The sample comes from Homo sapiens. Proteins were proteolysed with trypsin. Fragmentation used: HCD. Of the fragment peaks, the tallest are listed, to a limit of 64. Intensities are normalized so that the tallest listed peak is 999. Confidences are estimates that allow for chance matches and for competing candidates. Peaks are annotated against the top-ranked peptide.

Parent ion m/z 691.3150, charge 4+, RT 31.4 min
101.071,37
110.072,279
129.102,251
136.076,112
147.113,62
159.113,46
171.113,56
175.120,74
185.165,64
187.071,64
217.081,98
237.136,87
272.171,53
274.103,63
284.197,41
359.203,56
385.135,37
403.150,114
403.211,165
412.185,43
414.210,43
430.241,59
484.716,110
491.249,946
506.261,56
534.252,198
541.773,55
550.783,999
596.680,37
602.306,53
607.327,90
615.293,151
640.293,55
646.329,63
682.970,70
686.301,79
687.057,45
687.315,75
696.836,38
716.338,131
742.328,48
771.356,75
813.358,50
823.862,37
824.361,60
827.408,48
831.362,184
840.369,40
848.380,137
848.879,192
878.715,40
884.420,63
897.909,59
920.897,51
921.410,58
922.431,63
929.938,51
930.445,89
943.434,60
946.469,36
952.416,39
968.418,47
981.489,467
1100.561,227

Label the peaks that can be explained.
110.072 imm H; 136.076 imm Y; 175.120 y1; 272.171 y2; 403.211 y3; 412.185 b6++; 414.210 internal HYL; 484.716 y8++; 534.252 y9++; 615.293 y5; 640.293 b10++; 682.970 b17+++; 686.301 b5; 687.057 parent-NH3++++; 687.315 parent-NH3++++ isotope; 696.836 b11++; 716.338 y6; 742.328 y13++; 813.358 y7-H2O; 823.862 y14++; 824.361 y21+++; 831.362 y7; 848.380 b14++; 848.879 b14++ isotope; 878.715 y22+++; 897.909 b15++; 920.897 y16++; 921.410 parent+++; 922.431 b7; 968.418 y8

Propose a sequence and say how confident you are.
1. KYC(+57.02)PHHVGHYLGMDVHDTPDMPR: 0.99

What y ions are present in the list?
y1, y2, y3, y5, y6, y7, y8, y9, y13, y14, y16, y21 and y22.

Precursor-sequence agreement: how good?
From the calculated m/z, 691.3151, an error of -0.1 ppm follows.